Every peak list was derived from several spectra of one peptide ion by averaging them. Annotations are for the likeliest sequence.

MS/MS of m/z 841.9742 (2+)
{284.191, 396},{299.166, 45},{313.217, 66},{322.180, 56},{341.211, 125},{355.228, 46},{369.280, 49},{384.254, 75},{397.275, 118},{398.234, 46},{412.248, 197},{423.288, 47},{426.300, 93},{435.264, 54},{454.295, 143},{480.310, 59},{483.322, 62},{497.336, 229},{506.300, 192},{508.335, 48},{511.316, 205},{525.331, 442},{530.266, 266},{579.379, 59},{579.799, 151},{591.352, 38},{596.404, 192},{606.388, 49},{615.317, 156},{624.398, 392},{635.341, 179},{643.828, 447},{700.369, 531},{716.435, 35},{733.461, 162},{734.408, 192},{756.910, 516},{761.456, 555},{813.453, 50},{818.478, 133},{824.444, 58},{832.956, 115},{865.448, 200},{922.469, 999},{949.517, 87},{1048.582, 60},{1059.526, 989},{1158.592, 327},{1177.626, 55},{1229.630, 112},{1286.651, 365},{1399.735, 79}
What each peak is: 322.180 (y2 +FR); 435.264 (y3 +L); 506.300 (y4 +A); 635.341 (y5 +E); 734.408 (y6 +V); 865.448 (y7 +M); 922.469 (y8 +G); 1059.526 (y9 +H); 530.266 (y9^2+); 1158.592 (y10 +V); 579.799 (y10^2+); 1229.630 (y11 +A); 615.317 (y11^2+); 1286.651 (y12 +G); 643.828 (y12^2+); 1399.735 (y13 +L); 700.369 (y13^2+); 756.910 (y14^2+ +L); 813.453 (y15^2+ +I); 284.191 (b3 +GIL); 397.275 (b4 +L); 454.295 (b5 +G); 525.331 (b6 +A); 624.398 (b7 +V); 761.456 (b8 +H); 818.478 (b9 +G); 949.517 (b10 +M); 1048.582 (b11 +V); 1177.626 (b12 +E); 606.388 (b7-H2O); 369.280 (a4); 426.300 (a5); 497.336 (a6); 596.404 (a7); 733.461 (a8); 832.956 (parent-H2O^2+); 341.211 (internal-LGAV); 355.228 (internal-LLGA)
Proposed sequence: GILLGAVHGMVEALFR
P(correct): 99%
Explained intensity: 90% | Order not shown by the fragments: F15-R16

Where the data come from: Organism(s): Zea mays. Fragmentation type: CID.